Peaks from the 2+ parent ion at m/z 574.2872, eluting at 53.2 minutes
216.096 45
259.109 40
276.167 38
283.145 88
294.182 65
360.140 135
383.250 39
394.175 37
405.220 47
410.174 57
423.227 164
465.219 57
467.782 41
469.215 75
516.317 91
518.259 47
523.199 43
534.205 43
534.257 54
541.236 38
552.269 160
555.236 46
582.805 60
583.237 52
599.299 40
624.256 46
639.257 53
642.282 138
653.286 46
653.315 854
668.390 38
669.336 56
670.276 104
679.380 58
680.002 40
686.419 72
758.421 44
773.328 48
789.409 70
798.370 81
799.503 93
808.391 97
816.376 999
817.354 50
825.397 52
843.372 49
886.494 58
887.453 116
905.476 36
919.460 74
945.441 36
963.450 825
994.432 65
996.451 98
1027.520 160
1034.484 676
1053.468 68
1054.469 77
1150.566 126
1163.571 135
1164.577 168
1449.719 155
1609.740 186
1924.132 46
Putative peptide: LAFYTEEFK (near certain, 99%)
Modifications: none
Monoisotopic mass: 1146.5597 Da
Precursor error: +0.1 ppm
Share of listed intensity explained: 53%
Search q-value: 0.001
Order not shown by the fragments: F8-K9
Assigned peaks:
| m/z | ion |
|---|---|
| 294.182 | y(2) |
| 423.227 | y(3) |
| 552.269 | y(4) |
| 653.315 | y(5) |
| 816.376 | y(6) |
| 963.450 | y(7) |
| 1034.484 | y(8) |
| 405.220 | y(3)-H2O |
| 534.257 | y(4)-H2O |
| 798.370 | y(6)-H2O |
| 945.441 | y(7)-H2O |
| 360.140 | TEE internal |

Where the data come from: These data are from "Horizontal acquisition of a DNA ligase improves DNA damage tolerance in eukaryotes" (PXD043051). In terms of species, the sample is from Adineta vaga. Cleavage enzyme: trypsin. The mass spectrometer used for acquisition was timsTOF Pro.